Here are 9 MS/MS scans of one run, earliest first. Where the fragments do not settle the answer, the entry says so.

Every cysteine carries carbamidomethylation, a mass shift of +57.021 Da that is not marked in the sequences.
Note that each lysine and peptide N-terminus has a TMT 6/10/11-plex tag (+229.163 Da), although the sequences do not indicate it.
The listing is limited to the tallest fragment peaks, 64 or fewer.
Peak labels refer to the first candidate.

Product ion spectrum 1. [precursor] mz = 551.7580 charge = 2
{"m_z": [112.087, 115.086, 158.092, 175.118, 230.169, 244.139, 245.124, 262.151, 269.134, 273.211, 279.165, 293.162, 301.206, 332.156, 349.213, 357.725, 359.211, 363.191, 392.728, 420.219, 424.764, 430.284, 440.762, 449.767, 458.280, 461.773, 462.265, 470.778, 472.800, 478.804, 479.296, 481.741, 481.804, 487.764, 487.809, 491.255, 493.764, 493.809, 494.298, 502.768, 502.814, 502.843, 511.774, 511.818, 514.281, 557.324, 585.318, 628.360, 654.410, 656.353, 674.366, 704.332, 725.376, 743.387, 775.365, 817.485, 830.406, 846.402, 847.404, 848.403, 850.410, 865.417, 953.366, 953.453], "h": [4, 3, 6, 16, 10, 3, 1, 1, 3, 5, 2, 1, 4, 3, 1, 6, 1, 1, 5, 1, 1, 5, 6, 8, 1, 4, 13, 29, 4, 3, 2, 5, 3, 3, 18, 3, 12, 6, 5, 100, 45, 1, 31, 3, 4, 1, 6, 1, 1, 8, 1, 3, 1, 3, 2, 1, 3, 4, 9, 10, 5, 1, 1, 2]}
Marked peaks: 175.118 y1 +R; 262.151 y2 +S; 420.219 y4 +AS; 491.255 y5 +A; 301.206 b1 +A; 158.092 y1-NH3; 244.139 y2-H2O; 245.124 y2-NH3; 332.156 y3-NH3; 704.332 y8-H3PO4; 514.281 b4-H3PO4; 585.318 b5-H3PO4; 656.353 b6-H3PO4; 743.387 b7-H3PO4; 273.211 a1; 502.768 prec-H3PO4^2+; 112.087 Imm-R-NH3; 230.169 whole tag
Candidate peptides:
- ASGS(ph)AASSR | 60%
- AS(ph)GSAASSR | 35%
From protein: Uncharacterized protein (CHLRE_12g484900v5, A0A2K3D1R4)

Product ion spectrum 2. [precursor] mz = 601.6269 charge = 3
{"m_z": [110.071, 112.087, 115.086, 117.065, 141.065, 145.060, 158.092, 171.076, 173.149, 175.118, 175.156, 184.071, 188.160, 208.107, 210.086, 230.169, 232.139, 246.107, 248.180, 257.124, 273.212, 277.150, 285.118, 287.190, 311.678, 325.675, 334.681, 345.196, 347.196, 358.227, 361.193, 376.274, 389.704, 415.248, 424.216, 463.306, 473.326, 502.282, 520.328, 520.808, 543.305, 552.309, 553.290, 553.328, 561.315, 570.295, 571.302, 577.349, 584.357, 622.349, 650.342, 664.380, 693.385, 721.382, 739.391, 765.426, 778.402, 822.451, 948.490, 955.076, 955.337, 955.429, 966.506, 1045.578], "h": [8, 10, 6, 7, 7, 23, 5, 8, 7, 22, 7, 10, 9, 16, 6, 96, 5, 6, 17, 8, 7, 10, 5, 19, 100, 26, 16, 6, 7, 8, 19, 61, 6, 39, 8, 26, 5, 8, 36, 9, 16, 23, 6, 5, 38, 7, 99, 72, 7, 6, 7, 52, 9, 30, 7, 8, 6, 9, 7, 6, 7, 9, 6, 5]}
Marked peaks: 376.274 y1 +K; 463.306 y2 +S; 520.328 y3 +G; 577.349 y4 +G; 664.380 y5 +S; 765.426 y6 +T; 822.451 y7 +G; 966.506 y9 +GS; 287.190 b1 +G; 358.227 b2 +A; 415.248 b3 +G; 502.282 b4 +S; 948.490 y9-H2O; 571.302 b5-H3PO4; 739.391 b7-H3PO4; 246.107 int(SGT); 230.169 whole tag
Candidate peptides:
- GAGSS(ph)PAGSGTSGGSK | 98%
From protein: Bardet-Biedl syndrome 9 (CHLRE_04g219700v5, A0A2K3DU50)

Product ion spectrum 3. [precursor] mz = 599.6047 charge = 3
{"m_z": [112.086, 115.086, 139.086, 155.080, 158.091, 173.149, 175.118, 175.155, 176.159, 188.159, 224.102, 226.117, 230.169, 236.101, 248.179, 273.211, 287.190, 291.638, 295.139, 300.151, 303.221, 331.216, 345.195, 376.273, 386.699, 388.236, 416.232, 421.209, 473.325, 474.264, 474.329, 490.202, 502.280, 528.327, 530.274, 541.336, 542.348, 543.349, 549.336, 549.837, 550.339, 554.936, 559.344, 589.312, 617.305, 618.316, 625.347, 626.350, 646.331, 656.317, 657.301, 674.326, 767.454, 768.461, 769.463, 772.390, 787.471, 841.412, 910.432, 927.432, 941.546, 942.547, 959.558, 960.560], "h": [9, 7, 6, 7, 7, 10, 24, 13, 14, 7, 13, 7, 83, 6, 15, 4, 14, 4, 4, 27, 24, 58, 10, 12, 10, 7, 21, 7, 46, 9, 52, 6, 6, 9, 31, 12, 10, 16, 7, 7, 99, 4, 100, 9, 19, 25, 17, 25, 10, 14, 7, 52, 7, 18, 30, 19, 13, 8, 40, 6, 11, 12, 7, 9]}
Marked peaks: 175.118 y1 +R; 474.264 y4 +AVE; 618.316 y6 +GS; 772.390 y8 +PG; 386.699 y8^2+; 345.195 b1 +D; 416.232 b2 +A; 530.274 b3 +N; 617.305 b4 +S; 674.326 b5 +G; 158.091 y1-NH3; 841.412 y9-H3PO4; 421.209 y9-H3PO4^2+; 656.317 b5-H2O; 657.301 b5-NH3; 927.432 b8-H3PO4; 388.236 a2; 502.280 a3; 589.312 a4; 646.331 a5; 300.151 int(AVE); 112.086 Imm-R-NH3; 230.169 whole tag
Candidate peptides:
- DANSGPSS(ph)PGGSAVER | 95%
From protein: Uncharacterized protein (CHLRE_06g291850v5, A0A2K3DQB9)

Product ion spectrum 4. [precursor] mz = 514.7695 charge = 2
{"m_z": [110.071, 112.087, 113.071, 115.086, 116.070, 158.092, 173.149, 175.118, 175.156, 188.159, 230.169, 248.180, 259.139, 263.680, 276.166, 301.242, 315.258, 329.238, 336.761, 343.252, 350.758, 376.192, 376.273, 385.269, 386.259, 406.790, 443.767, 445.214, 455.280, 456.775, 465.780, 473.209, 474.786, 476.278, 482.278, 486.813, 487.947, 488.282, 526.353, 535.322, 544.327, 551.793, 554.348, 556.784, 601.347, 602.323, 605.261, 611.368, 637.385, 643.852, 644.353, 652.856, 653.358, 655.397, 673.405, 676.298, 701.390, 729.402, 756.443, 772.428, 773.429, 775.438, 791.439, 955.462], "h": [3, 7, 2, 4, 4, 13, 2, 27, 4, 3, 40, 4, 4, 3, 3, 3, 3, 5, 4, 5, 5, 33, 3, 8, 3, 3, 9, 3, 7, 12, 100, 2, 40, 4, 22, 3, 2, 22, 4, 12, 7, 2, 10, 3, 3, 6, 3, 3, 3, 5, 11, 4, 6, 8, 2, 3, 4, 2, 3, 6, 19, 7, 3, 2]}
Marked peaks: 175.118 y1 +R; 276.166 y2 +T; 476.278 y4 +VT; 329.238 b1 +V; 386.259 b2 +G; 158.092 y1-NH3; 259.139 y2-NH3; 602.323 y6-H3PO4; 455.280 b3-H3PO4; 554.348 b4-H3PO4; 655.397 b5-H3PO4; 756.443 b6-H3PO4; 301.242 a1; 465.780 prec-H3PO4^2+; 112.087 Imm-R-NH3; 230.169 whole tag
Candidate peptides:
- VGS(ph)VTTR | 95%
From protein: Uncharacterized protein (CHLRE_06g299100v5, A0A2K3DR00)

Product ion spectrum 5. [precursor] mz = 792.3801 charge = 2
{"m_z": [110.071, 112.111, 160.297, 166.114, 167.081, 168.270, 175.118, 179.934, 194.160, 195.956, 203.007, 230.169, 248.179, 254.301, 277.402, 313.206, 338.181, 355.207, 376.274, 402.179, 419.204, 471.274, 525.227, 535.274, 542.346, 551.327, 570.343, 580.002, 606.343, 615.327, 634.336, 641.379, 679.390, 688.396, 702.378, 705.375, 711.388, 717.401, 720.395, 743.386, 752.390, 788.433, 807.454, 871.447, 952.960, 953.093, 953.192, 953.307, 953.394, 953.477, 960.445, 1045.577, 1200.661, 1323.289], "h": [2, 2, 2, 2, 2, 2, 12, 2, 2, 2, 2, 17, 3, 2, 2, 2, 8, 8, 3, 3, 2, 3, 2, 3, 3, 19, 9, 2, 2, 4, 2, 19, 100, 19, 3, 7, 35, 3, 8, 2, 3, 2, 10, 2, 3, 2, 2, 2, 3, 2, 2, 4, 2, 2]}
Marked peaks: 175.118 y1 +R; 419.204 y3 +PM(ox); 615.327 y5 +PV; 535.274 b3 +M(ox)AS; 634.336 b4 +V; 705.375 b5 +A; 355.207 y3-CH4SO; 402.179 y3-NH3; 551.327 y5-CH4SO; 471.274 b3-CH4SO; 570.343 b4-CH4SO; 641.379 b5-CH4SO; 871.447 b7-H3PO4; 606.343 a4; 743.386 prec-H3PO4^2+; 230.169 whole tag
Candidate peptides:
- M(ox)ASVAPS(ph)PVPM(ox)R | 90%
From protein: 1,3-beta-glucan synthase (CHLRE_13g574900v5, A0A2K3CZX6)

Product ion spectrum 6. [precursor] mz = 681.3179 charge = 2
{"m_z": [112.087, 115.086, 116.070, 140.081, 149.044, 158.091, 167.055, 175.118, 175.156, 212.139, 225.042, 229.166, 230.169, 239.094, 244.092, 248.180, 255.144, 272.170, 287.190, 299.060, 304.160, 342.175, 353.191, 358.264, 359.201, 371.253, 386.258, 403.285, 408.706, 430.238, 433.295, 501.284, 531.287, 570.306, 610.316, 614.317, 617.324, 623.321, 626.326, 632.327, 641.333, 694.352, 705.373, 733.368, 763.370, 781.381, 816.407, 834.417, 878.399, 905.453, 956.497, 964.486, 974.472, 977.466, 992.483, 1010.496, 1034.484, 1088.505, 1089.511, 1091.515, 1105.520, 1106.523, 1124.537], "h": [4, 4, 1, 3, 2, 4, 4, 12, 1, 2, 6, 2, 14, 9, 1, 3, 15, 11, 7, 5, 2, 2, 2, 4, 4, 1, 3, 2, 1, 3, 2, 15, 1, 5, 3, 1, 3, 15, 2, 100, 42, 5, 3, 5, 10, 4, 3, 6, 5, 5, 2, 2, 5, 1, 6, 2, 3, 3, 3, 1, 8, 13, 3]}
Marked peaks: 175.118 y1 +R; 272.170 y2 +P; 359.201 y3 +S; 430.238 y4 +A; 531.287 y5 +T; 694.352 y6 +Y; 287.190 b1 +G; 386.258 b2 +V; 501.284 b3 +D; 158.091 y1-NH3; 255.144 y2-NH3; 342.175 y3-NH3; 763.370 y7-H3PO4; 878.399 y8-H3PO4; 977.466 y9-H3PO4; 570.306 b4-H3PO4; 733.368 b5-H3PO4; 834.417 b6-H3PO4; 905.453 b7-H3PO4; 992.483 b8-H3PO4; 358.264 a2; 632.327 prec-H3PO4^2+; 112.087 Imm-R-NH3; 230.169 whole tag
Candidate peptides:
- GVDS(ph)YTASPR | 99%
From protein: C-type lectin domain-containing protein (CHLRE_06g309951v5, A0A2K3DRP3)

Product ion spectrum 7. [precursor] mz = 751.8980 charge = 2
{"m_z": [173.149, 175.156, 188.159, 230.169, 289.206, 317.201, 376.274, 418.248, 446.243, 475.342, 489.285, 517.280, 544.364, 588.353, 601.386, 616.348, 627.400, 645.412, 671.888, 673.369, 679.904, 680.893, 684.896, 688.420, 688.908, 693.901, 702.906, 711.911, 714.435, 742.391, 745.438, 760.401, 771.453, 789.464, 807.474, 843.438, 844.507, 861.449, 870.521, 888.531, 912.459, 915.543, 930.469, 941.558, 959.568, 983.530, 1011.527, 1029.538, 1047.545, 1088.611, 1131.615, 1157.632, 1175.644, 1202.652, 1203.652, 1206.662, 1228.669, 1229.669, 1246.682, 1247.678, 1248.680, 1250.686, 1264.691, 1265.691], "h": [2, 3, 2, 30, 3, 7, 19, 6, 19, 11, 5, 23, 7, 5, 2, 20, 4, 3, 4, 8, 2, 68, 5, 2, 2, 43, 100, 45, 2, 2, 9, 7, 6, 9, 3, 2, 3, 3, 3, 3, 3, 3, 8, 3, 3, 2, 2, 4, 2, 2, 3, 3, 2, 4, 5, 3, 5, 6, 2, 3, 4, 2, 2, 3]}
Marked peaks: 376.274 y1 +K; 475.342 y2 +V; 317.201 b1 +S; 446.243 b2 +E; 517.280 b3 +A; 616.348 b4 +V; 673.369 b5 +G; 760.401 b6 +S; 861.449 b7 +T; 544.364 y3-H3PO4; 645.412 y4-H3PO4; 789.464 y6-H3PO4; 888.531 y7-H3PO4; 959.568 y8-H3PO4; 1088.611 y9-H3PO4; 742.391 b6-H2O; 843.438 b7-H2O; 930.469 b8-H3PO4; 1029.538 b9-H3PO4; 289.206 a1; 418.248 a2; 489.285 a3; 588.353 a4; 702.906 prec-H3PO4^2+; 230.169 whole tag
Candidate peptides:
- SEAVGSTS(ph)VK | 98%
From protein: Uncharacterized protein (CHLRE_10g450450v5, A0A2K3DB52)

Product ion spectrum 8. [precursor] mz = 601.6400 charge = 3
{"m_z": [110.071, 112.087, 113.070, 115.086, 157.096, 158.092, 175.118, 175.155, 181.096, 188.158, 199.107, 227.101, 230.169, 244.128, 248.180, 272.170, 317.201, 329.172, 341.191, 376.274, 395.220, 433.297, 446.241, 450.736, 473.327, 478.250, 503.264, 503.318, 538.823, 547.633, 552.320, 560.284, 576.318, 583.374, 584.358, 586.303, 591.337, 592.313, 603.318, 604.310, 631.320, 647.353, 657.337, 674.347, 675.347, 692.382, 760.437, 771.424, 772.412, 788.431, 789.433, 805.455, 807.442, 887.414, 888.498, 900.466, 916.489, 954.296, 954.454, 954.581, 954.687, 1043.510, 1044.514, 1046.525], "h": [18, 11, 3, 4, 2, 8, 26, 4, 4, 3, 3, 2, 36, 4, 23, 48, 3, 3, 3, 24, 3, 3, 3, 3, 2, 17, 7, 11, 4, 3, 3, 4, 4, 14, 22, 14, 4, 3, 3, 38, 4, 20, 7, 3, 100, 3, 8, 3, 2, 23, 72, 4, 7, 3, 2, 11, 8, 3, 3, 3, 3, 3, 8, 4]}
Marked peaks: 175.118 y1 +R; 272.170 y2 +P; 887.414 y7; 317.201 b1 +S; 446.241 b2 +E; 503.264 b3 +G; 604.310 b4 +T; 675.347 b5 +A; 788.431 b6 +L; 916.489 b7 +Q; 158.092 y1-NH3; 341.191 y3-H3PO4; 478.250 y4-H3PO4; 591.337 y5-H3PO4; 692.382 y6-H3PO4; 789.433 y7-H3PO4; 395.220 y7-H3PO4^2+; 586.303 b4-H2O; 657.337 b5-H2O; 576.318 a4; 647.353 a5; 760.437 a6; 888.498 a7; 181.096 int(PT-H2O); 199.107 int(PT); 110.071 Imm-H; 112.087 Imm-R-NH3; 230.169 whole tag
Candidate peptides:
- SEGTALQPTLHS(ph)PR | 99%
From protein: dual-specificity kinase (CHLRE_02g146500v5, A0A2K3E3Q1)

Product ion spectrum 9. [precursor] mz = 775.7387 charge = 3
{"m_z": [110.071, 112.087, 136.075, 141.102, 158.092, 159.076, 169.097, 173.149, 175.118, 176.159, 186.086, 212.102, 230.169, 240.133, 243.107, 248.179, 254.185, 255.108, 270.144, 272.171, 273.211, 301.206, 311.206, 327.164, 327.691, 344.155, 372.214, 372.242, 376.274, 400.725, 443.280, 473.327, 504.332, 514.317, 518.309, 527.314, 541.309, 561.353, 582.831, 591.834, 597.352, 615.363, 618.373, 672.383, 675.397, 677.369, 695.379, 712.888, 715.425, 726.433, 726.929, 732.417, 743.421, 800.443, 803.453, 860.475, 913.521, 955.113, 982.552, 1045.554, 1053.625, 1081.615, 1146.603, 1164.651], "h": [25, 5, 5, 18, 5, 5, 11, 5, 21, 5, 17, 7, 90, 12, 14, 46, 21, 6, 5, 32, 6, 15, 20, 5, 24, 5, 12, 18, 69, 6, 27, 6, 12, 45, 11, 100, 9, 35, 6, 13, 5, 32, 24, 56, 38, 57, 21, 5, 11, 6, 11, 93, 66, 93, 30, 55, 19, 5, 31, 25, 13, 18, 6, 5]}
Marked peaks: 376.274 y1 +K; 504.332 y2 +Q; 561.353 y3 +G; 618.373 y4 +G; 675.397 y5 +G; 732.417 y6 +G; 803.453 y7 +A; 860.475 y8 +G; 1045.554 y10 +GQ; 1146.603 y11 +T; 301.206 b1 +A; 372.242 b2 +A; 443.280 b3 +A; 514.317 b4 +A; 615.363 b5 +T; 672.383 b6 +G; 743.421 b7 +A; 800.443 b8 +G; 913.521 b9 +L; 597.352 b5-H2O; 982.552 b10-H3PO4; 1081.615 b11-H3PO4; 273.211 a1; 715.425 a7; 158.092 int(GQ-CO); 159.076 int(TG); 186.086 int(GQ); 243.107 int(GQG); 344.155 int(TGQG); 230.169 whole tag
Candidate peptides:
- AAAATGAGLS(ph)VTGQGAGGGGQK | 99%
From protein: Dynein regulatory complex subunit 2 (DRC2, A8JB22)

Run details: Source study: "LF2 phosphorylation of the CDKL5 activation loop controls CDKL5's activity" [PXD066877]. Taxon: Chlamydomonas reinhardtii. Flagella proteins separated by SDS-PAGE, in-gel trypsin digestion, TMT 6-plex labelling, high-pH reversed-phase fractionation (8 fractions) or Fe-NTA phosphopeptide enrichment; nanoLC C18 on Q Exactive Plus or Orbitrap Fusion. Proteins were subjected to digestion with trypsin. Tandem mass spectra were obtained by HCD.